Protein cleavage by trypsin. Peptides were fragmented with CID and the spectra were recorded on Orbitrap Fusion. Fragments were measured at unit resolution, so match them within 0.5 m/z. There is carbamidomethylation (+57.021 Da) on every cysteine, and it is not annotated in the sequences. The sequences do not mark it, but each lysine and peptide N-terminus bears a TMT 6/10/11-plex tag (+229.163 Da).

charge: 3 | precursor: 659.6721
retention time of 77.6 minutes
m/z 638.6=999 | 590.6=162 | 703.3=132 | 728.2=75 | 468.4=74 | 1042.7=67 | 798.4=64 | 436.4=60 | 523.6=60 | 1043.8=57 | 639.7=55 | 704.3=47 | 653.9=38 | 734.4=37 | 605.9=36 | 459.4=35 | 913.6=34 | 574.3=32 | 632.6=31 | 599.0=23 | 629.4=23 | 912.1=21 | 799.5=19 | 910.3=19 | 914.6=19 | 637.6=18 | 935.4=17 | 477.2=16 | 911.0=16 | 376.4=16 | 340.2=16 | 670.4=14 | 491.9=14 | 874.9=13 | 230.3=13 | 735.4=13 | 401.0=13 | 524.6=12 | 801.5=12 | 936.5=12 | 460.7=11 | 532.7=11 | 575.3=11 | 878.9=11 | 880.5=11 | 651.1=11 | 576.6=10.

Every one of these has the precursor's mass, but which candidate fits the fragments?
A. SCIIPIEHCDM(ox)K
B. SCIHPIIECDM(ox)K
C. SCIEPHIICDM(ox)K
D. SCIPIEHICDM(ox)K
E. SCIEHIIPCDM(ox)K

Answer: A
Matched b and y fragment ions: 16 for A, 9 for B, 11 for C, 11 for D and 10 for E.

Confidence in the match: 0.99
Fragment annotation: y2 = 523.6, y3 = 638.6, y4 = 798.4, y5^2+ = 468.4, b4 = 703.3, b6 = 913.6, b7 = 1042.7, b8^2+ = 590.6, b10^2+ = 728.2, parent-H2O^3+ = 653.9, y2 isotope = 524.6, y3 isotope = 639.7, b4 isotope = 704.3, y4 isotope = 799.5, b6 isotope = 914.6